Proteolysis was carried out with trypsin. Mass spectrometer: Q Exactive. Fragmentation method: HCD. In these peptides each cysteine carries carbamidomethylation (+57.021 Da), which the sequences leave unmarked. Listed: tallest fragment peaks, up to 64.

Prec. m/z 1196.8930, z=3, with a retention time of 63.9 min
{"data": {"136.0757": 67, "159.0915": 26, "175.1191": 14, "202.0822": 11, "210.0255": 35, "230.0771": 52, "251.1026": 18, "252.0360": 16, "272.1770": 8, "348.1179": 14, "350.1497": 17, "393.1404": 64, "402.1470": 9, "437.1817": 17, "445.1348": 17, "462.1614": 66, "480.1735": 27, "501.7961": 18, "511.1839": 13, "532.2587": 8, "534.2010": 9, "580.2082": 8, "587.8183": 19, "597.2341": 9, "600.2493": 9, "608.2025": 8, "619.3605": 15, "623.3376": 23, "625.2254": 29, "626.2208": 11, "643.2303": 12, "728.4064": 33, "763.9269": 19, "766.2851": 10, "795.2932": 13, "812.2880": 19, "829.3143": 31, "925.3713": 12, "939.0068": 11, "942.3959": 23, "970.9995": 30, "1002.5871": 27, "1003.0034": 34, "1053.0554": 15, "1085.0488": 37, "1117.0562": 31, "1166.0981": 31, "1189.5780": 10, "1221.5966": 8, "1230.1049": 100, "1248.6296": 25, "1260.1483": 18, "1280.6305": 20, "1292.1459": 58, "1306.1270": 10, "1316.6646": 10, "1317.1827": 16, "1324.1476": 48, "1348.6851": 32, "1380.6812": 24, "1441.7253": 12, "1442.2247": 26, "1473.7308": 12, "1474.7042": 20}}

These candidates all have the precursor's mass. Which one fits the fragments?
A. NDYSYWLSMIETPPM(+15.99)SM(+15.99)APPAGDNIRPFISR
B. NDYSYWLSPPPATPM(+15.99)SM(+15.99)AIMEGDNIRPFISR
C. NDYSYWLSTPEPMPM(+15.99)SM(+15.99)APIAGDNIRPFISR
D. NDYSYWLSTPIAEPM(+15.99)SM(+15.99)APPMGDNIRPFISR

C fits best. The b and y ion matches total 16 for A, 15 for B, 21 for C and 16 for D.

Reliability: 0.90
Peaks accounted for: 136.0757 is imm Y, 159.0915 is imm W, 175.1191 is y1, 202.0822 is a2, 230.0771 is b2, 251.1026 is internal YS, 350.1497 is internal YW, 393.1404 is b3, 437.1817 is internal SYW, 462.1614 is b4-H2O, 480.1735 is b4, 501.7961 is y8++, 587.8183 is y10++, 600.2493 is internal YSYW, 619.3605 is y5, 623.3376 is y11++, 625.2254 is b5-H2O, 643.2303 is b5, 728.4064 is y13++, 763.9269 is y14++, 812.2880 is b6-NH3, 829.3143 is b6, 925.3713 is b7-NH3, 942.3959 is b7, 970.9995 is y18-CH4SO++, 1002.5871 is y8, 1003.0034 is y18++, 1085.0488 is y20-CH4SO++, 1117.0562 is y20++, 1221.5966 is y22-NH3++, 1230.1049 is y22++, 1248.6296 is y23-CH4SO++, 1280.6305 is y23++, 1292.1459 is y24-CH4SO++, 1324.1476 is y24++, 1348.6851 is y25-CH4SO++, 1380.6812 is y25++, 1441.7253 is y26-CH4SO++, 1442.2247 is y26-CH4SO++ M+1, 1473.7308 is y26++